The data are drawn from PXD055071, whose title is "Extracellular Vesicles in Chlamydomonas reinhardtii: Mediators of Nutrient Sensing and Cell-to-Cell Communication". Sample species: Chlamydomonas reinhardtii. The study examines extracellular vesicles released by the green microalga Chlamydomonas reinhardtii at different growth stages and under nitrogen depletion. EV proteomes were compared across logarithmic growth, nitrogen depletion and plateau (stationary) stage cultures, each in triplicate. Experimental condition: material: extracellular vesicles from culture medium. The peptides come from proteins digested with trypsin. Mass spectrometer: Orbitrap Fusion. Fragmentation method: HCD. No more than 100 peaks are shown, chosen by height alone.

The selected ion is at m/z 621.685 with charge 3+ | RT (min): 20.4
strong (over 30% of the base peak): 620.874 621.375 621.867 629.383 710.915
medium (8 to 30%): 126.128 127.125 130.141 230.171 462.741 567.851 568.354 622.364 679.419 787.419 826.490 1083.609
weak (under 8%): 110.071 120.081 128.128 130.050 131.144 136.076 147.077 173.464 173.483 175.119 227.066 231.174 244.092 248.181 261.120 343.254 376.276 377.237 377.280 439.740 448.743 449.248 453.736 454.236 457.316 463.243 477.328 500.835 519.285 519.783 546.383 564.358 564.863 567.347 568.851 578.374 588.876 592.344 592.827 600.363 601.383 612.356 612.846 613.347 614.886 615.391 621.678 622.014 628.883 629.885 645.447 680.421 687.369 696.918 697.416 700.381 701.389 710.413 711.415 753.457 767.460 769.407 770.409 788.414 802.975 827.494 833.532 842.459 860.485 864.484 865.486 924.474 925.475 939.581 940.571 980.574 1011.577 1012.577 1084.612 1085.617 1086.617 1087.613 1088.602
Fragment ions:
* 376.276 = y_1+ +K(tmt)
* 477.328 = y_2+ +T
* 578.374 = y_3+ +T
* 679.419 = y_4+ +T
* 826.490 = y_5+ +F
* 939.581 = y_6+ +L
* 343.254 = b_1+ +(tmt)-L
* 700.381 = b_4+ +QND
* 787.419 = b_5+ +S
* 924.474 = b_6+ +H
* 462.741 = b_6++
* 519.285 = b_7++ +L
* 592.827 = b_8++ +F
* 567.347 = b_3-H2O+
* 769.407 = b_5-H2O+
* 453.736 = b_6-H2O++
* 110.071 = immonium H
* 120.081 = immonium F
* 230.171 = whole tag
* 126.128 = reporter ion
* 127.125 = reporter ion
* 128.128 = reporter ion
* 130.141 = reporter ion
* 131.144 = reporter ion
* 231.174 = whole tag 13C
* 377.280 = y_1+ 13C
* 454.236 = b_6-H2O++ 13C
* 463.243 = b_6++ 13C
* 519.783 = b_7++ 13C
* 680.421 = y_4+ 13C
* 701.389 = b_4+ 13C
* 770.409 = b_5-H2O+ 13C
* 827.494 = y_5+ 13C
* 925.475 = b_6+ 13C
ID: (tmt)-LQNDSHLFTTTK(tmt) - firm
Elemental formula: C77[13C]8H137N19[15N]2O25
Theoretical neutral mass: 1862.0304 Da
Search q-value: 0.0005
Protein: DNA-directed RNA polymerase subunit beta'' (rpoC2, Q7PCJ6)
Location: 1260-1271
Species: Chlamydomonas reinhardtii
Neutral mass: 1862.033 Da
Order not shown by the fragments: Q2-D4